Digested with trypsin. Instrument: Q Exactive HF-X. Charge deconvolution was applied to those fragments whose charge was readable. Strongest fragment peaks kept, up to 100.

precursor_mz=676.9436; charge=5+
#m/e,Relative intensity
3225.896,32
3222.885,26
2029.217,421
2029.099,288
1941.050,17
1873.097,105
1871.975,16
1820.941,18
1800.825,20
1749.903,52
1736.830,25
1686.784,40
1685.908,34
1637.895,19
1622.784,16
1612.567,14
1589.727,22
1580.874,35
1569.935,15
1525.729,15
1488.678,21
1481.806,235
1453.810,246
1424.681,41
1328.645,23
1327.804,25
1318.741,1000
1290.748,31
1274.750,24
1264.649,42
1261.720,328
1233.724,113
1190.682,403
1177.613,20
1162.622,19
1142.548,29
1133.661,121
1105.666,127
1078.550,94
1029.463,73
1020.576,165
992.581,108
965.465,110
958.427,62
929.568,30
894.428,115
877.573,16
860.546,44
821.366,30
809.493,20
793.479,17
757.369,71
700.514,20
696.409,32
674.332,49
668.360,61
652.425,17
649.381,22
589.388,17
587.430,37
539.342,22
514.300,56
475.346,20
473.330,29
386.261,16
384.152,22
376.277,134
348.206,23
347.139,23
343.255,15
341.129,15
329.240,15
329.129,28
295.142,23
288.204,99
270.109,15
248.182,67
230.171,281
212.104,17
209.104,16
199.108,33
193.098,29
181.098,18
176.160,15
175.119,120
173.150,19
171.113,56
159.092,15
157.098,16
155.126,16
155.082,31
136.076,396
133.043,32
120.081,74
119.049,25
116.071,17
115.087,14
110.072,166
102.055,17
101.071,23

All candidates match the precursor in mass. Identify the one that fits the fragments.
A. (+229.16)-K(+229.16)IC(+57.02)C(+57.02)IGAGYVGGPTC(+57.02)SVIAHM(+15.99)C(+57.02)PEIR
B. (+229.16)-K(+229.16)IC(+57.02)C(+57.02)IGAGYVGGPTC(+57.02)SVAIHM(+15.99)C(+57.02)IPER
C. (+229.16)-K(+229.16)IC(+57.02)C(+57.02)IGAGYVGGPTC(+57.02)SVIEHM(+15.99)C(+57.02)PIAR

Answer: A ((+229.16)-K(+229.16)IC(+57.02)C(+57.02)IGAGYVGGPTC(+57.02)SVIAHM(+15.99)C(+57.02)PEIR).

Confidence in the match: almost certain, 99%
Marked peaks: 102.06 is immonium E, 110.07 is immonium H, 133.04 is immonium C(cam), 136.08 is immonium Y, 155.08 is internal GP, 157.10 is internal VG, 171.11 is internal IG, 175.12 is y1, 181.10 is internal PT-H2O, 199.11 is internal PT, 209.10 is internal AH, 212.10 is internal GGP, 230.17 is cleaved tag, 288.20 is y2, 329.13 is internal C(+57.02)SV-H2O, 347.14 is internal C(+57.02)SV, 514.30 is y4, 587.43 is b1, 674.33 is y5, 700.51 is b2, 757.37 is y6-CH4SO, 821.37 is y6, 860.55 is b3, 894.43 is y7-CH4SO, 958.43 is y7, 965.47 is y8-CH4SO, 992.58 is a4, 1020.58 is b4, 1029.46 is y8, 1078.55 is y9-CH4SO, 1105.67 is a5, 1133.66 is b5, 1142.55 is y9, 1177.61 is y10-CH4SO, 1190.68 is b6, 1233.72 is a7, 1261.72 is b7, 1264.65 is y11-CH4SO, 1290.75 is a8, 1318.74 is b8, 1328.65 is y11, 1424.68 is y12-CH4SO, 1453.81 is a9, 1481.81 is b9, 1488.68 is y12, 1525.73 is y13-CH4SO, 1580.87 is b10, 1589.73 is y13, 1622.78 is y14-CH4SO, 1637.90 is b11, 1686.78 is y14, 1736.83 is y16-CH4SO, 1800.83 is y16